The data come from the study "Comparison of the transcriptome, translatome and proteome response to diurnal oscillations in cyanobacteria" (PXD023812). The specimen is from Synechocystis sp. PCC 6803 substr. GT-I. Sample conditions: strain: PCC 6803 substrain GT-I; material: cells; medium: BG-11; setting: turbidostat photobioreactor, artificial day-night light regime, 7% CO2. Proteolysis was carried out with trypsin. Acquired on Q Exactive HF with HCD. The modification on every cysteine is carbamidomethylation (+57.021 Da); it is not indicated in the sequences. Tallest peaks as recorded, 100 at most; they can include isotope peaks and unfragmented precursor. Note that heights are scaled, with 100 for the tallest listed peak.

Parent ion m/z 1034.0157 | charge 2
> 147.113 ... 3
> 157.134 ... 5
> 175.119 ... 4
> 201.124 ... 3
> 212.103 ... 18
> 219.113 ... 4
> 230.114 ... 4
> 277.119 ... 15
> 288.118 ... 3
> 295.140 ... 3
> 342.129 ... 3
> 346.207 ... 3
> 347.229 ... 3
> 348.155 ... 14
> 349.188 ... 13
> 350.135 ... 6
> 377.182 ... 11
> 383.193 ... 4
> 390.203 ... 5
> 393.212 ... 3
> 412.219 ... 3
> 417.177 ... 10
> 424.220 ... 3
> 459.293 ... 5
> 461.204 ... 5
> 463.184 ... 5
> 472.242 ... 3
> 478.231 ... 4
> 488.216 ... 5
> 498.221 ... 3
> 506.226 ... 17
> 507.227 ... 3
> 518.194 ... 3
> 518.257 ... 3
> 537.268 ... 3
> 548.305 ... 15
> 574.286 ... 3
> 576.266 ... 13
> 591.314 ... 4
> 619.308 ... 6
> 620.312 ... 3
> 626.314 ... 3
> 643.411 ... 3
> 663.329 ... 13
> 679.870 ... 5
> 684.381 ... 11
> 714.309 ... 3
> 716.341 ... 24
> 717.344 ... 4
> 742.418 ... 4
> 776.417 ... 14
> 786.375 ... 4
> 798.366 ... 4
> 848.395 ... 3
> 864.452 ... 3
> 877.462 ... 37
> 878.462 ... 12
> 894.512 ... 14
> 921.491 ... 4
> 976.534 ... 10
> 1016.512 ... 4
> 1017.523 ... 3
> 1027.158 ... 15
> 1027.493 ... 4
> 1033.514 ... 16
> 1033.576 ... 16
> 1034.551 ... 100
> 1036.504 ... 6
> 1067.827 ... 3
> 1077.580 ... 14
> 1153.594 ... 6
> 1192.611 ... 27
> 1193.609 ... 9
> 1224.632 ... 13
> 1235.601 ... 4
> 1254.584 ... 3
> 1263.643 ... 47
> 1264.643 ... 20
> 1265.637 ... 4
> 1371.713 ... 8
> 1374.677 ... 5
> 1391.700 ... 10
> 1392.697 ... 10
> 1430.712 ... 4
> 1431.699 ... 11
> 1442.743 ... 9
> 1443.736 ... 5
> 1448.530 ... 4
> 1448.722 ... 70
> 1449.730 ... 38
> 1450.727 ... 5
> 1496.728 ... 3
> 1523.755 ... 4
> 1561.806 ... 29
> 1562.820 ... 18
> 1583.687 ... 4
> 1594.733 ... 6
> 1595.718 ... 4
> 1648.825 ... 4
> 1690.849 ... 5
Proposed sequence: ASAFELGQADTVTLDNSSLK 99%
Modifications: none
Mass error: +0.0 ppm
Matched intensity: 57%
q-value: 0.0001
Protein: Sll0443 protein (sll0443, P74685)
Protein's organism: Synechocystis sp.
Precursor neutral mass: 2066.017 Da
Fragment matches:
y1 147.11
internal TV 201.12
b3-H2O 212.10
internal AF 219.11
b3 230.11
internal FE 277.12
internal ADT 288.12
y3 347.23
internal AFE 348.16
a4 349.19
b4 377.18
internal FEL 390.20
a5 478.23
b5-H2O 488.22
b5 506.23
b5 isotope 507.23
y5 548.31
a6 591.31
b6 619.31
b6 isotope 620.31
y6 663.33
y7 776.42
b8-H2O 786.38
y8 877.46
y8 isotope 878.46
y9 976.53
y10 1077.58
y11 1192.61
y11 isotope 1193.61
y12 1263.64
y12 isotope 1264.64
y12 2nd isotope 1265.64
y13-NH3 1374.68
y13 1391.70
y13 isotope 1392.70
y14-H2O 1430.71
y14-NH3 1431.70
y14 1448.72
y14 isotope 1449.73
y14 2nd isotope 1450.73
y15 1561.81
y15 isotope 1562.82
y16 1690.85